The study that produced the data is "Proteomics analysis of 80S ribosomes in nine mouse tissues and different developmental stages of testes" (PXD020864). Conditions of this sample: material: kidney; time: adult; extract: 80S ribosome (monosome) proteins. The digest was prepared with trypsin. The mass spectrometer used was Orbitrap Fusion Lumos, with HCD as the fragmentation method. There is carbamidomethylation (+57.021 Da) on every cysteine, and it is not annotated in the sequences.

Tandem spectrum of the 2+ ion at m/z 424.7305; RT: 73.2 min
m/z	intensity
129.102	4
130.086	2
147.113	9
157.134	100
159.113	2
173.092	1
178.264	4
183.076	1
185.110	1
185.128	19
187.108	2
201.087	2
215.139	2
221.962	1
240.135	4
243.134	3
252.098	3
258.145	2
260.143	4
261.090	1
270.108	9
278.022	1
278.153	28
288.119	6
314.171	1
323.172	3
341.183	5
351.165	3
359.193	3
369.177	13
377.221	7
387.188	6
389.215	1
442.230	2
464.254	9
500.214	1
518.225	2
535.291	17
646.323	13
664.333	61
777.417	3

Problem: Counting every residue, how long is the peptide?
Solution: Residues: 7.

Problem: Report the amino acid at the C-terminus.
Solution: Lysine, K.

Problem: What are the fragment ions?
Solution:
m/z 129.102: y_1-H2O
m/z 130.086: y_1-NH3
m/z 147.113: y_1
m/z 157.134: a_2
m/z 185.128: b_2
m/z 215.139: internal LE-CO
m/z 243.134: internal LE
m/z 258.145: y_2-H2O
m/z 260.143: internal KM
m/z 261.090: internal ME
m/z 278.153: b_5-H2O++
m/z 314.171: b_3
m/z 389.215: y_6++
m/z 518.225: internal EKME
m/z 535.291: y_4
m/z 646.323: y_5-H2O
m/z 664.333: y_5
m/z 777.417: y_6

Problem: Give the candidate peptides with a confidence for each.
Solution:
1. ALEKMEK, 90%